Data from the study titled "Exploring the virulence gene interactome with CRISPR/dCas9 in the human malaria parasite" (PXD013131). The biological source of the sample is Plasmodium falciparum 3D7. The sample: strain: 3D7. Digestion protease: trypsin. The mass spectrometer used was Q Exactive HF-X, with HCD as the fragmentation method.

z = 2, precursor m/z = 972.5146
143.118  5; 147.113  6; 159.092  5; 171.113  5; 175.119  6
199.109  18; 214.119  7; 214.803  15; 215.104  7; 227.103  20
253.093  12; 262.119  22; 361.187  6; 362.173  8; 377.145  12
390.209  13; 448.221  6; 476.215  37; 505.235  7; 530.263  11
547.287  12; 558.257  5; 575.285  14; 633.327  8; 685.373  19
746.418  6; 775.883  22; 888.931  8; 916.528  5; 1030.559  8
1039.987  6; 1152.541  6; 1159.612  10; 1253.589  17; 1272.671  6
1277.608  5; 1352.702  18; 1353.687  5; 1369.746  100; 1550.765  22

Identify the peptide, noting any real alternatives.
VDFNVPIENGIIKDTNR
Match probability: 0.99

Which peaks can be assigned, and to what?
175.119  y1
390.209  y3
505.235  y4
633.327  y5
746.418  y6
916.528  y8
1030.559  y9
1159.612  y10
1272.671  y11
1369.746  y12
685.373  y12++
215.104  b2
362.173  b3
476.215  b4
575.285  b5
1352.702  y12-NH3
558.257  b5-NH3
448.221  a4
547.287  a5
143.118  int. GI-CO
171.113  int. GI
214.119  int. NV
262.119  int. FN
361.187  int. FNV
377.145  int. DFN

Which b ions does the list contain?
b2, b3, b4 and b5.

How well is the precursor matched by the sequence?
theoretical_mz=972.5129; error=+1.8 ppm.